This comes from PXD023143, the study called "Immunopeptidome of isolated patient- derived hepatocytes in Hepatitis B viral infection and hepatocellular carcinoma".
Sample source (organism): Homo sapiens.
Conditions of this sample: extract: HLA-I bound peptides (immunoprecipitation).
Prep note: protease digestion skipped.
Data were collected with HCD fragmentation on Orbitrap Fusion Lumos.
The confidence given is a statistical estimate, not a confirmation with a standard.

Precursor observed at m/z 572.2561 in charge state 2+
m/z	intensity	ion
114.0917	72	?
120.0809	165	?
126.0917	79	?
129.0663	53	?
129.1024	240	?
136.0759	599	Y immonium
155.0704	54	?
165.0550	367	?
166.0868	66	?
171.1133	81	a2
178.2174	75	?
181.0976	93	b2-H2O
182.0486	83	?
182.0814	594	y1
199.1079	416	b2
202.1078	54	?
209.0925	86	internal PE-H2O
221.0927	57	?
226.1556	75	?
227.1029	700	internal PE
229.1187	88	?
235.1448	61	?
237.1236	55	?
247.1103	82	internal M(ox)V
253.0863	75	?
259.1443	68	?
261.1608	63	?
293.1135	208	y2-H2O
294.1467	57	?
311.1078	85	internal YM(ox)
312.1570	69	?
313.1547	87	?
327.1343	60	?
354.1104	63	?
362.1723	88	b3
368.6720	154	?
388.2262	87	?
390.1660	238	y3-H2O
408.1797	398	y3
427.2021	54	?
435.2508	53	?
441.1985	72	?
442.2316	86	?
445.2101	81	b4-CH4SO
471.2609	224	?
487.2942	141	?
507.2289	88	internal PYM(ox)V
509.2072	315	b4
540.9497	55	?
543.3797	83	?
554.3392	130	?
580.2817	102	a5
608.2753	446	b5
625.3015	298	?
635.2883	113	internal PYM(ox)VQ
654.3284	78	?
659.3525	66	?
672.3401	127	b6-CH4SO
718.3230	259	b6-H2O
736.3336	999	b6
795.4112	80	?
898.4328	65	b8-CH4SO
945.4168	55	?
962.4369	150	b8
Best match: TPYM(ox)VQPEY
Posterior probability: 0.99
Not ruled out: none close
Modified residues: oxidation on M4 | Calculated mass: 1142.4954 Da | Mass error: +2.0 ppm | Backbone bonds with an ion: 6 of 8 | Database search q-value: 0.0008 | Protein's organism: Homo sapiens | Neutral mass: 1142.498 Da